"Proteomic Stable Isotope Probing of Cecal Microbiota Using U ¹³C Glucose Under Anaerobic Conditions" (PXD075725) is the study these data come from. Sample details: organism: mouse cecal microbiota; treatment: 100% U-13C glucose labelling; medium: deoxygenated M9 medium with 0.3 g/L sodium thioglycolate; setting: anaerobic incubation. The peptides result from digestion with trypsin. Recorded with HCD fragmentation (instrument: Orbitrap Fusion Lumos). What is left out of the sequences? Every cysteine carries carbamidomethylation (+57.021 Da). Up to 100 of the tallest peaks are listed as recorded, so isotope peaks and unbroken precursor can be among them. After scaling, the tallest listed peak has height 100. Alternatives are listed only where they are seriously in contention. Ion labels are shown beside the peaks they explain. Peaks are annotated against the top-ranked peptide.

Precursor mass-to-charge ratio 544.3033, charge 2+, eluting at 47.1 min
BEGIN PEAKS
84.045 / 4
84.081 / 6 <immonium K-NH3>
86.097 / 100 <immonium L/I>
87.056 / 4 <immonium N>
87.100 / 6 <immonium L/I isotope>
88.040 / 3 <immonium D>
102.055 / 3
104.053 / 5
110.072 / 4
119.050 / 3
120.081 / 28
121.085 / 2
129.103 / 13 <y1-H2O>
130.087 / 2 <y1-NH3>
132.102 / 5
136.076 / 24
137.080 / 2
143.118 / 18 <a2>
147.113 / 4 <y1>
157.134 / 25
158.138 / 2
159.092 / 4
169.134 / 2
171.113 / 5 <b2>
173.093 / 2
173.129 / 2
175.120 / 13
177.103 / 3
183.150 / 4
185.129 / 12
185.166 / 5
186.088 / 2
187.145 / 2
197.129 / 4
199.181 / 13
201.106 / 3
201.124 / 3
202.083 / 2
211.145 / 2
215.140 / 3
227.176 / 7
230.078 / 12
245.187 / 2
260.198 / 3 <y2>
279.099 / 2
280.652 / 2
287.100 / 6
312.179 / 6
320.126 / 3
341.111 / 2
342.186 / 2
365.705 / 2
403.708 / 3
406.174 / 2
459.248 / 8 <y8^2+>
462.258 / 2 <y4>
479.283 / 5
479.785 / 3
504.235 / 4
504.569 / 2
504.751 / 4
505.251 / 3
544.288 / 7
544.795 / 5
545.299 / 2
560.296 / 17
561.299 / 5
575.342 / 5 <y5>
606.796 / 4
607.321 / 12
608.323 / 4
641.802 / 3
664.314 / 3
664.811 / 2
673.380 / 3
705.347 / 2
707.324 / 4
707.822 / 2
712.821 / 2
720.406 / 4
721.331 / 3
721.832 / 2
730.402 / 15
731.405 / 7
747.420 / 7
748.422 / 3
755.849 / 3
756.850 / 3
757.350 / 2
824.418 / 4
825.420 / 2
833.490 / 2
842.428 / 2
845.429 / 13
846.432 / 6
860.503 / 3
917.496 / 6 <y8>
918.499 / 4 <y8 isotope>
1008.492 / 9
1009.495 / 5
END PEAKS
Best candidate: AVDNILSDIK
How sure: uncertain, 55%